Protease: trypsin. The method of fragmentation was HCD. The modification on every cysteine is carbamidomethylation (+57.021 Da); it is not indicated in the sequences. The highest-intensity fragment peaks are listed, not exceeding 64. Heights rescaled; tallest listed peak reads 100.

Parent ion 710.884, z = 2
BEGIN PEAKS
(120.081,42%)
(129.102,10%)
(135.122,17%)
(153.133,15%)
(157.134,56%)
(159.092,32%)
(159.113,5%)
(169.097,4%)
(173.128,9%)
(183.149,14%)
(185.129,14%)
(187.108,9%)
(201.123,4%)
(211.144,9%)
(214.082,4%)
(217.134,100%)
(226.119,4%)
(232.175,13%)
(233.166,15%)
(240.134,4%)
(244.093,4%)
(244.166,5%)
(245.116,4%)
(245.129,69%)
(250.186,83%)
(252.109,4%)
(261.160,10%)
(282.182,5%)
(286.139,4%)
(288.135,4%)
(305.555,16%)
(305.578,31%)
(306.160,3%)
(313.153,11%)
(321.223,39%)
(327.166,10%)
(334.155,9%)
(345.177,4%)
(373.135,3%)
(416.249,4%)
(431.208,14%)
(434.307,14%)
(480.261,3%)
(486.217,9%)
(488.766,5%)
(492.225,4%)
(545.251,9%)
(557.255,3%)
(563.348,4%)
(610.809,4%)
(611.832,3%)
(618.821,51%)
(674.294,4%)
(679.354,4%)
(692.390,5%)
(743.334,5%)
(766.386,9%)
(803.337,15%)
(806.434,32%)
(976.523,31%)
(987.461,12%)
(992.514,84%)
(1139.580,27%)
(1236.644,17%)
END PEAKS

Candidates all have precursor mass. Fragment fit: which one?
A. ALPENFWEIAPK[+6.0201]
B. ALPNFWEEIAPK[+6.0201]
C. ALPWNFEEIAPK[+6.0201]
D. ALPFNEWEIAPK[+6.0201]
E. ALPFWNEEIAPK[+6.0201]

E, that is, ALPFWNEEIAPK[+6.0201].

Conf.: 99%
Fragment ions:
120.081 → imm F
135.122 → y1-H2O
153.133 → y1
157.134 → a2
159.092 → imm W
169.097 → internal AP
183.149 → internal LP-CO
185.129 → b2
211.144 → internal LP
217.134 → internal PF-CO
232.175 → y2-H2O
244.093 → internal NE
245.129 → internal PF
250.186 → y2
282.182 → b3
306.160 → internal FW-CO
321.223 → y3
334.155 → internal FW
373.135 → internal NEE
431.208 → internal PFW
434.307 → y4
486.217 → internal NEEI
545.251 → internal PFWN
563.348 → y5
618.821 → y10 2+
674.294 → internal PFWNE
692.390 → y6
803.337 → internal PFWNEE
806.434 → y7
987.461 → b8
992.514 → y8
1139.580 → y9
1236.644 → y10